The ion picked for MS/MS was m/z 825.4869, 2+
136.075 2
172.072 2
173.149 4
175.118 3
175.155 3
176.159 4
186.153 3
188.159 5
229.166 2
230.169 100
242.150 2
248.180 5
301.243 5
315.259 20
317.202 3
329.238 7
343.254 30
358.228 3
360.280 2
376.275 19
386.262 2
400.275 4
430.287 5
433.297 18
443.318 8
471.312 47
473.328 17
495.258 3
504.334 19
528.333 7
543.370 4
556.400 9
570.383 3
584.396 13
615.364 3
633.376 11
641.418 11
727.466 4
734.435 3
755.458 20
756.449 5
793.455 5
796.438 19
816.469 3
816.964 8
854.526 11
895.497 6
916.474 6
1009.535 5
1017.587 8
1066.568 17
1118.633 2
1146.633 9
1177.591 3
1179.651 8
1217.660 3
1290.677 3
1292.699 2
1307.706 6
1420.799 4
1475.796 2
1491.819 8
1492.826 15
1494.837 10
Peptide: (+229.16)-LQIGNVYEAGK(+229.16) - toss-up / (+229.16)-LQLGNVYEAGK(+229.16) - toss-up
Marked peaks, taking the likeliest candidate: [(136.075, "Imm-Y"), (172.072, "internal-GN"), (230.169, "tag ion"), (242.150, "internal-QI"), (315.259, "a1"), (343.254, "b1"), (376.275, "y1"), (433.297, "y2"), (443.318, "a2"), (471.312, "b2"), (504.334, "y3"), (556.400, "a3"), (584.396, "b3"), (615.364, "y4-18"), (633.376, "y4"), (641.418, "b4"), (727.466, "a5"), (755.458, "b5"), (796.438, "y5"), (816.964, "parent-17^2+"), (854.526, "b6"), (1017.587, "b7"), (1066.568, "y8"), (1118.633, "a8"), (1146.633, "b8"), (1179.651, "y9"), (1217.660, "b9"), (1290.677, "y10-17"), (1307.706, "y10")]

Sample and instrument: Organisms in this study: Homo sapiens and Mus musculus. Recorded for this sample: method: TMT isobaric labelling, high pH reversed-phase fractionation, nanoLC-MS/MS DDA; fraction: fraction 3. Digestion enzyme: trypsin. Peptide fragmentation: HCD.